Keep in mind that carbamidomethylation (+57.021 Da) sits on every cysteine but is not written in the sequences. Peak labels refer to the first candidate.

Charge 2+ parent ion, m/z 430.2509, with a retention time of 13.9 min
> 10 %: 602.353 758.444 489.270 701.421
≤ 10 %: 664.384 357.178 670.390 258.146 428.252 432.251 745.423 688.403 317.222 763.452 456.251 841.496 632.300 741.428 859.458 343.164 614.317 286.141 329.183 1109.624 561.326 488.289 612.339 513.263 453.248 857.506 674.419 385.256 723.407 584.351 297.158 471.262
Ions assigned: 317.222: y3+, 432.251: y4+, 489.270: y5+, 602.353: y6+, 701.421: y7+, 758.444: y8+, 258.146: b3+, 428.252: b5+, 614.317: b7+, 471.262: y5-H2O+, 286.141: internal-LGD, 343.164: internal-GDAV, 357.178: internal-LGDA
Rank 1: TGVLGDAVK (very high, 99%)
Mods: none
Molecular formula: C37H66N10O13
Explained intensity: 84%
Bond coverage: 7 of 8
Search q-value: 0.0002
Order not fixed by the main ion series: V8-K9

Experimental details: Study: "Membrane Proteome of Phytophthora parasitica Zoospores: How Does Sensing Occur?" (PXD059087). organism=Phytophthora nicotianae. Digested with trypsin. The mass spectrometer was timsTOF Pro.